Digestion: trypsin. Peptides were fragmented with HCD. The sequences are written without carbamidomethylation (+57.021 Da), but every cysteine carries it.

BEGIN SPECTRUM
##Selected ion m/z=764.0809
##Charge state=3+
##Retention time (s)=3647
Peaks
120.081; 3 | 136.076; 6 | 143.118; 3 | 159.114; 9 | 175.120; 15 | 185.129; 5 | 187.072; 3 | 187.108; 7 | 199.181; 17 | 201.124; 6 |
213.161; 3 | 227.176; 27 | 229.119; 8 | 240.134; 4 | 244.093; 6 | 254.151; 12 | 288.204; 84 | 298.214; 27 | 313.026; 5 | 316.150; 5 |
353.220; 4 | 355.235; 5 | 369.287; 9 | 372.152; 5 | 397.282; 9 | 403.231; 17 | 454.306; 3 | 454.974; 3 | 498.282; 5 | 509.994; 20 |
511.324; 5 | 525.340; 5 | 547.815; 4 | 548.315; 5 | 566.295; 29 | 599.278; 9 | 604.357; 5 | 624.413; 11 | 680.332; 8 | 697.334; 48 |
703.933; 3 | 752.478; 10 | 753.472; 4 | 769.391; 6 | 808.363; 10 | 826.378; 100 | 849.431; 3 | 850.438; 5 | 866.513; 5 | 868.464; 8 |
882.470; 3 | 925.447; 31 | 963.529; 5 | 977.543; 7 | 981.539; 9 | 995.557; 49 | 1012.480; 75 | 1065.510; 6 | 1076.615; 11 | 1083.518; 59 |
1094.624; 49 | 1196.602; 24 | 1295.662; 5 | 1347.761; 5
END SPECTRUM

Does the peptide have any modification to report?
The answer is no.

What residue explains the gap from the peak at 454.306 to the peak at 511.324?
The interval measures 57.018 and matches glycine (G), residue mass 57.021.

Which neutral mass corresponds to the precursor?
The expression (m/z − 1.00728) × 3 evaluates to 2289.221 Da.

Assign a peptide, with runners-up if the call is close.
LLAVGGLGAGGEVLASVEMYDLR
Assignment confidence: confident
Not ruled out: nothing close

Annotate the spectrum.
imm Y 136.076
int SV-CO 159.114
y1+ 175.120
int LA 185.129
int GE 187.072
int SV 187.108
a2+ 199.181
int EV-CO 201.124
int VL 213.161
b2+ 227.176
int EV 229.119
int GGE 244.093
y2+ 288.204
b3+ 298.214
int SVE 316.150
a4+ 369.287
b4+ 397.282
y3+ 403.231
b5+ 454.306
b6+ 511.324
y4+ 566.295
b7+ 624.413
y5+ 697.334
y6-H2O+ 808.363
y6+ 826.378
b11+ 866.513
y7+ 925.447
b12-H2O+ 977.543
b12+ 995.557
y8+ 1012.480
y9-H2O+ 1065.510
b13-H2O+ 1076.615
y9+ 1083.518
b13+ 1094.624
y10+ 1196.602
y11+ 1295.662
b16-H2O+ 1347.761

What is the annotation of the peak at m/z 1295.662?
m/z 1295.662, ion y11+, the last 11 residues (VLASVEMYDLR), charge 1+.

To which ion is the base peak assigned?
The signal at m/z 826.378 is annotated y6+: the last 6 residues (EMYDLR), charge 1+.

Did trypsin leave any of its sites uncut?
No site was missed.